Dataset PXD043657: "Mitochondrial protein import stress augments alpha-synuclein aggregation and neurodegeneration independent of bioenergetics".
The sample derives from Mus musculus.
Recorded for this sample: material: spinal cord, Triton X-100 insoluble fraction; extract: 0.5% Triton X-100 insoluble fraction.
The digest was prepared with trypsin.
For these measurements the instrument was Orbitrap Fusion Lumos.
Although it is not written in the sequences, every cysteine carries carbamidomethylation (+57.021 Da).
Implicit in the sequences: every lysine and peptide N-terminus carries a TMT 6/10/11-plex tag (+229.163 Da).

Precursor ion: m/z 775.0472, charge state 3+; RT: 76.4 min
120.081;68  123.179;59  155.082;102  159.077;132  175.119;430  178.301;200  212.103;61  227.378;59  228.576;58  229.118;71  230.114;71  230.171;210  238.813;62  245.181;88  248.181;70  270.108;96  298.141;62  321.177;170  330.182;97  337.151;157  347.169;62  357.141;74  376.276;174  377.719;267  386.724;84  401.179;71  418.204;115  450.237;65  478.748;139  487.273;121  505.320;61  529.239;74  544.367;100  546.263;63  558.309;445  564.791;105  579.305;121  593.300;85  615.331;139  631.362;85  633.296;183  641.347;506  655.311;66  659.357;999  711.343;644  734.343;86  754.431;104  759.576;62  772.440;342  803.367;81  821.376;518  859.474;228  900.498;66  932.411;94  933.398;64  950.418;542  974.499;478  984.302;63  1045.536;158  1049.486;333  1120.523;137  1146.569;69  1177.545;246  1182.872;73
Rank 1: AEGATLSN[+0.9840]ATGAVESTSQAGDR
Match probability: 99%
Alternatives: none found
Mods: deamidation on N8
Monoisotopic mass: 2322.1138 Da
Error: +2.6 ppm
Share of listed intensity explained: 65%
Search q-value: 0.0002
Source protein: Protein kinase C and casein kinase substrate in neurons protein 1 (Pacsin1, Q61644)
Residues: 320-341
Species: Mus musculus
Precursor neutral mass: 2322.120 Da
Stretches of unproven order: A1-G3, G20-D21
Ions assigned:
120.081;68[unassigned]  123.179;59[unassigned]  155.082;102[unassigned]  159.077;132[internal-TG]  175.119;430[y1]  178.301;200[unassigned]  212.103;61[internal-GAT-H2O]  227.378;59[unassigned]  228.576;58[unassigned]  229.118;71[internal-VE]  230.114;71[internal-GAT]  230.171;210[whole tag]  238.813;62[unassigned]  245.181;88[unassigned]  248.181;70[unassigned]  270.108;96[unassigned]  298.141;62[unassigned]  321.177;170[unassigned]  330.182;97[unassigned]  337.151;157[unassigned]  347.169;62[y3]  357.141;74[unassigned]  376.276;174[unassigned]  377.719;267[unassigned]  386.724;84[unassigned]  401.179;71[y4-NH3]  418.204;115[y4]  450.237;65[unassigned]  478.748;139[unassigned]  487.273;121[b3]  505.320;61[unassigned]  529.239;74[y5-NH3]  544.367;100[unassigned]  546.263;63[y5]  558.309;445[b4]  564.791;105[unassigned]  579.305;121[unassigned]  593.300;85[unassigned]  615.331;139[unassigned]  631.362;85[a5]  633.296;183[y6]  641.347;506[b5-H2O]  655.311;66[unassigned]  659.357;999[b5]  711.343;644[unassigned]  734.343;86[y7]  754.431;104[b6-H2O]  759.576;62[unassigned]  772.440;342[b6]  803.367;81[y8-H2O]  821.376;518[y8]  859.474;228[b7]  900.498;66[unassigned]  932.411;94[y9-H2O]  933.398;64[y9-NH3]  950.418;542[y9]  974.499;478[b8]  984.302;63[unassigned]  1045.536;158[b9]  1049.486;333[y10]  1120.523;137[y11]  1146.569;69[unassigned]  1177.545;246[y12]  1182.872;73[unassigned]